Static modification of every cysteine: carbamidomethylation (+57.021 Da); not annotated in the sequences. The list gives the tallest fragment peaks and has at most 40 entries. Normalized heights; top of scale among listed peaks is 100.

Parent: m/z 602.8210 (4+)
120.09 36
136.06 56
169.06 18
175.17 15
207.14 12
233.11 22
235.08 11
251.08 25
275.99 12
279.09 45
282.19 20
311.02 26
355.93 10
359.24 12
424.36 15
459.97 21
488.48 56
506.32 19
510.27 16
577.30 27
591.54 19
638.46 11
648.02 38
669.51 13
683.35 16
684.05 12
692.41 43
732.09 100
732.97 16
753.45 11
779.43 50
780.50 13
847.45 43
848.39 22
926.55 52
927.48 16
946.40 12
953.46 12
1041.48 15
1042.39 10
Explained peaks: 175.17 is y1 +R; 510.27 is y4 +TYA; 638.46 is y5 +K; 753.45 is y6 +D; 953.46 is y8 +SI; 591.54 is y10^2 +LD; 648.02 is y11^2 +L; 683.35 is y12^2 +A; 732.09 is y13^2 +P; 488.48 is y13^3; 847.45 is b9; 424.36 is b9^2; 946.40 is b10 +V; 136.06 is Y immonium; 848.39 is b9+i
Leading candidate: VAVHPGDNGVPALLDSIDKTYAR
Estimated confidence: 90%
Not ruled out: n/a
Bonds covered: 10 of 22
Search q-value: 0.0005
Source protein: Polysaccharide deacetylase (NS258_11445, A0A147J7D0)
Observed mass: 2407.255 Da
Stretches of unproven order: V1-G9, L14-D15, S16-I17, T20-A22

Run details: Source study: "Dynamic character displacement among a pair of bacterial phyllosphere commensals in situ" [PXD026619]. The study's record names Rhizobium sp. Leaf68 and Sphingomonas sp. Leaf257. Enzymatic digestion was performed using trypsin. The instrument in this experiment was Orbitrap Fusion; ions were fragmented by HCD. Fragments were measured at unit resolution, so match them within 0.5 m/z.